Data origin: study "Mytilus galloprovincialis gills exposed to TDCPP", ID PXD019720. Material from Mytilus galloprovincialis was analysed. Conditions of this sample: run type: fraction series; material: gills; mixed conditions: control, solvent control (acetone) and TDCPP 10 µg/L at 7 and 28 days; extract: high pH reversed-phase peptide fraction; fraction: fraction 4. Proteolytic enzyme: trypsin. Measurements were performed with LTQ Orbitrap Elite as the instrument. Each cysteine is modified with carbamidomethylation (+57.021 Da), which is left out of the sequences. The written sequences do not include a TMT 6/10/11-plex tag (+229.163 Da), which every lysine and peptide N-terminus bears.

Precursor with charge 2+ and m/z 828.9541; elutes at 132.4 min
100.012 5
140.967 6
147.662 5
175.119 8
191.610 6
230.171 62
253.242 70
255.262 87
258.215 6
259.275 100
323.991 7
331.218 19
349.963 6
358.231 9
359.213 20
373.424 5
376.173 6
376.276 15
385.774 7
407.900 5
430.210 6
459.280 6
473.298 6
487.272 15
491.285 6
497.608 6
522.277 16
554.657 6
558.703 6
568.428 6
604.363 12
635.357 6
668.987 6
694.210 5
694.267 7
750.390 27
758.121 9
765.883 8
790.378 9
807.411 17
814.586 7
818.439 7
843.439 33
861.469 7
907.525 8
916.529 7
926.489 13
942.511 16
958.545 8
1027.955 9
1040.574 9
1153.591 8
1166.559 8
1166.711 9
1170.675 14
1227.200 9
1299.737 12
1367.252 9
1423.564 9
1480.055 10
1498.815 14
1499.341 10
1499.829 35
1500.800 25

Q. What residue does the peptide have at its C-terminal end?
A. K, lysine.

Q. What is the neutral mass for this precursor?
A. The m/z less the proton mass (1.00728), all multiplied by 2, is 1655.894 Da.

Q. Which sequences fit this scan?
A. {"EYIDGFVNNK": "99%"}

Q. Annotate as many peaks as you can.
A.
m/z 230.171: tag ion
m/z 331.218: a1
m/z 359.213: b1
m/z 376.276: y1
m/z 473.298: y2-NH3
m/z 522.277: b2
m/z 604.363: y3
m/z 635.357: b3
m/z 750.390: b4
m/z 807.411: b5
m/z 907.525: y6

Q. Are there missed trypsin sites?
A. No.

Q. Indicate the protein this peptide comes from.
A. EF-hand domain-containing protein (MGAL_10B051891, A0A8B6DN95), residues 304 to 313.

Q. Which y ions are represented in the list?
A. y1, y3 and y6.

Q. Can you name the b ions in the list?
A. b1, b2, b3, b4 and b5.